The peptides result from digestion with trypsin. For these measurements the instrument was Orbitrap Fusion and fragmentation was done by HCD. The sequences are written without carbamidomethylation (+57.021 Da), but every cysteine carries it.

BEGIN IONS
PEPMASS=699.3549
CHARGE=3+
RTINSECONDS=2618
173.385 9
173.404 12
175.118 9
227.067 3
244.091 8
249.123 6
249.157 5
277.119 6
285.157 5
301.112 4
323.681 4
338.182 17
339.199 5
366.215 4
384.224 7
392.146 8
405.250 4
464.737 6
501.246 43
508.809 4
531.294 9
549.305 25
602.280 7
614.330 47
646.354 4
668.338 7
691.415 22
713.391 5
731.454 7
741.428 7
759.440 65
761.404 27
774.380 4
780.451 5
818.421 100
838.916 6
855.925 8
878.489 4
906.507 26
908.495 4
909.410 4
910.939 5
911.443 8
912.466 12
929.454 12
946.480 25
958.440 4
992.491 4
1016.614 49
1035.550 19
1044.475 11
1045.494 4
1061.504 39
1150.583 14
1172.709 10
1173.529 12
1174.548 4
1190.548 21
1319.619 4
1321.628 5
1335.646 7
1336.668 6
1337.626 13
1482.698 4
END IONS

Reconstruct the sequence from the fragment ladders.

Charge 3+ and m/z 699.3549 put the neutral mass of the precursor at 2095.043 Da.

In the y series, reading runs from the C-terminus and begins at water plus a proton (19.018):
y1 175.118: +156.100 = R
y2 338.182: +163.064 = Y
y3 501.246: +163.064 = Y
y4 614.330: +113.084 = L/I
y5 761.404: +147.074 = F
y6 818.421: +57.017 = G
y7 946.480: +128.059 = Q
y8 1061.504: +115.024 = D
y9 1190.548: +129.044 = E
y10 1337.626: +147.078 = F
Mass difference, last y ion to MH+: 758.42 = an unresolved gap

Reading the b ions from the N-terminus, with a proton (1.007) as the start:
b? 405.250: +404.243 = an unresolved gap
b? 549.305: +144.055 = a mass that would fit G + S
b? 646.354: +97.049 = P
b? 759.440: +113.086 = L/I
b? 906.507: +147.067 = F
b? 1035.550: +129.043 = E
b? 1150.583: +115.033 = D
b? 1335.646: +185.063 = a mass that would fit A + N, or G + Q

The steps fix [404.243 Da][144.055 Da]PLFEDQGFLYYR, where a mass stands for residues that they leave open. Each L may be isoleucine.

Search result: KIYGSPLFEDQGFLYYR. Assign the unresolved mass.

404.243 Da is KIY, whose residues add up to 404.242.
144.055 Da is GS, whose residues add up to 144.053.
Its calculated mass is 2095.041 Da, and the precursor gives 2095.043.

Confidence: very high
Matched peaks:
818.421: y6
759.440: b7
614.330: y4
501.246: y3
1061.504: y8
761.404: y5
906.507: b8
946.480: y7
549.305: b5
1190.548: y9
1035.550: b9
338.182: y2
1150.583: b10
1337.626: y10
1173.529: y9-NH3
929.454: y7-NH3
1044.475: y8-NH3
531.294: b5-H2O
175.118: y1
244.091: internal DQ
392.146: internal FED
668.338: b12^2+
602.280: internal PLFED
1335.646: b12
741.428: b7-H2O
277.119: internal FE
249.123: internal FE-CO
646.354: b6
323.681: b6^2+
405.250: b3
774.380: y12^2+
1319.619: y10-H2O
301.112: internal DQG